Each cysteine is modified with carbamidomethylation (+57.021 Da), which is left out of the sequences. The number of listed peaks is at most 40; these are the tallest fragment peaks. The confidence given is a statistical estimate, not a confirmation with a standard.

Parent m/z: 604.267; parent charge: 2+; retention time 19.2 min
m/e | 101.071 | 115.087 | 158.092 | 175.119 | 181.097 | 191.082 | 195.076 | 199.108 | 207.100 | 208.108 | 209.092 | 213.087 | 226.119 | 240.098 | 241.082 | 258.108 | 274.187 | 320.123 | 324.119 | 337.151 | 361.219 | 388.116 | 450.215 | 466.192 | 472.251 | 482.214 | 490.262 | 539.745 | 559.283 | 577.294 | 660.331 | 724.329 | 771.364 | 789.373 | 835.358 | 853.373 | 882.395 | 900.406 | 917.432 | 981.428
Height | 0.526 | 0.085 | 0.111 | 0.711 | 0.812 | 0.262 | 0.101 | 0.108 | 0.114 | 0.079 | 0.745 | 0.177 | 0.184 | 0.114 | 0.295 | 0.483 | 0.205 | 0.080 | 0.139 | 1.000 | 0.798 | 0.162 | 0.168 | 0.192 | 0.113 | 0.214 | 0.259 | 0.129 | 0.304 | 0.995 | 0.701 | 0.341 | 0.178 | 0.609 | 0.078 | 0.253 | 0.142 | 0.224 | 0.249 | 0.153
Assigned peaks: 175.119: y(1), 274.187: y(2), 361.219: y(3), 490.262: y(4), 577.294: y(5), 724.329: y(6), 853.373: y(7), 981.428: y(8), 539.745: y(9)^2+, 158.092: y(1)-NH3, 472.251: y(4)-H2O, 559.283: y(5)-H2O, 660.331: y(6)-CH4SO, 789.373: y(7)-CH4SO, 835.358: y(7)-H2O, 917.432: y(8)-CH4SO, 482.214: y(8)-H2O^2+, 209.092: b(2)-H2O, 337.151: b(3)-H2O, 466.192: b(4)-H2O, 199.108: a(2), 226.119: PQ internal, 240.098: QE-H2O internal, 258.108: QE internal, 101.071: imm. Q
Suggested sequence: EPQEM[Oxidation]SESVR (99%)
Modified residues: oxidation on M5 | Molecular formula: C47H78N14O21S | Share of listed intensity explained: 76% | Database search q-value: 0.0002 | From protein: NAD(P)H-quinone oxidoreductase subunit 2 (ndhB, P29801) | Neutral mass: 1206.519 Da

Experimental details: Sample source (organism): Synechococcus elongatus PCC 7942 = FACHB-805. Recorded for this sample: strain: PCC 7942; material: isolated thylakoid membranes; genotype: wild type; medium: BG11; treatment: growth light (40 µmol photons m-2 s-1); time: 14 days. The digestion used trypsin. Data were collected on Q Exactive.